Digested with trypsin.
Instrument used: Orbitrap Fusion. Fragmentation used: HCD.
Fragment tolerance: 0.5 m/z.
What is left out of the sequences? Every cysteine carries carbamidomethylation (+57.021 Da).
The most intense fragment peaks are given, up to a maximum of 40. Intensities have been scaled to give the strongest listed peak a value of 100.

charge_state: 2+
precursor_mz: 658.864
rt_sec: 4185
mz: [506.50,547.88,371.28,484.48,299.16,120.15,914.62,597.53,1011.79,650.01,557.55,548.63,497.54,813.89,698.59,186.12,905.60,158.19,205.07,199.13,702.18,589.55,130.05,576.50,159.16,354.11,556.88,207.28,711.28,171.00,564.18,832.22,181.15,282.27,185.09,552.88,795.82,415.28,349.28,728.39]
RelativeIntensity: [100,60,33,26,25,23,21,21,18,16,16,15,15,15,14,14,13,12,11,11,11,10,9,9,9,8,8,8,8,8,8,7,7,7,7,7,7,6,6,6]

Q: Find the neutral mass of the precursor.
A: Taking the proton mass 1.00728 off the m/z and then multiplying by 2 gives 1315.713 Da.

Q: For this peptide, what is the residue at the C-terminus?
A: Arginine, R.

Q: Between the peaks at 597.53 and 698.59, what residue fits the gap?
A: Spacing 101.06 -> threonine (T), residue mass 101.05.

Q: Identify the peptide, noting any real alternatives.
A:
  FGTPTDTLLPVR: almost certain

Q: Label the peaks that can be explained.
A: y1-NH3 (158.19); b2 (205.07); y3 (371.28); y4 (484.48); y9-H2O^2+ (497.54); y9^2+ (506.50); y10-H2O^2+ (547.88); y10^2+ (556.88); y11-H2O^2+ (576.50); y5 (597.53); parent-H2O^2+ (650.01); y6 (698.59); y8 (914.62); y9 (1011.79)

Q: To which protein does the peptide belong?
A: YcaO-like family protein (KEC54_15110, A0AAX3WAH0), residues 473 to 484; the same sequence is also encoded elsewhere (other genes: 1).

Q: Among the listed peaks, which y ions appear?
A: y3, y4, y5, y6, y8, y9 and y10.

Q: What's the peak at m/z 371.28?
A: The peak at m/z 371.28 comes from y3, that is, the last 3 residues (PVR), charge 1+.

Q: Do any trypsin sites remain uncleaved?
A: It has none.